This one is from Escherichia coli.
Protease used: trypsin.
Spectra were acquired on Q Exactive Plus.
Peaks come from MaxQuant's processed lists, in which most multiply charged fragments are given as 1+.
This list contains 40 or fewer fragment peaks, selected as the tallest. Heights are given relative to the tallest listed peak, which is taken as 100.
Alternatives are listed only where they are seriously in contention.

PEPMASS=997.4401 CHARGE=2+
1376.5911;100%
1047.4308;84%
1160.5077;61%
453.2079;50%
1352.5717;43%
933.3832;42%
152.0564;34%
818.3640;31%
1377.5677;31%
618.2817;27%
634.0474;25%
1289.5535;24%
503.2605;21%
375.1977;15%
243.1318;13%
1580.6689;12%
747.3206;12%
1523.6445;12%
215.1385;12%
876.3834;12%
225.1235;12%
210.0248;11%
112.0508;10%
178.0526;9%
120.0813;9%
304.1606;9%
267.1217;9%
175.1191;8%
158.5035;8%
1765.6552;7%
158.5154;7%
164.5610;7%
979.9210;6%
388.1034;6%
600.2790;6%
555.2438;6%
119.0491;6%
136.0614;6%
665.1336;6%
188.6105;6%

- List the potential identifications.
  EIGNGFSELNDAEDQAER
Reliability: confident

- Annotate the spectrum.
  [(120.0813, "Imm-F"), (175.1191, "y1"), (215.1385, "a2"), (225.1235, "b2-H2O"), (243.1318, "b2"), (304.1606, "y2"), (375.1977, "y3"), (453.2079, "b5-H2O"), (503.2605, "y4"), (600.2790, "b6-H2O"), (618.2817, "b6"), (747.3206, "y6"), (818.3640, "y7"), (876.3834, "y16^2"), (933.3832, "y8"), (1047.4308, "y9"), (1160.5077, "y10"), (1289.5535, "y11"), (1376.5911, "b13"), (1523.6445, "y13"), (1580.6689, "y14")]

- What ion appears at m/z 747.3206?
  That peak, m/z 747.3206, is y6: the last 6 residues (EDQAER), charge 1+.

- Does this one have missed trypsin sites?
  Zero.

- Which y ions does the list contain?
  y1, y2, y3, y4, y6, y7, y8, y9, y10, y11, y13, y14 and y16.

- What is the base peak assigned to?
  The signal at m/z 1376.5911 is annotated b13: the first 13 residues (EIGNGFSELNDAE), charge 1+.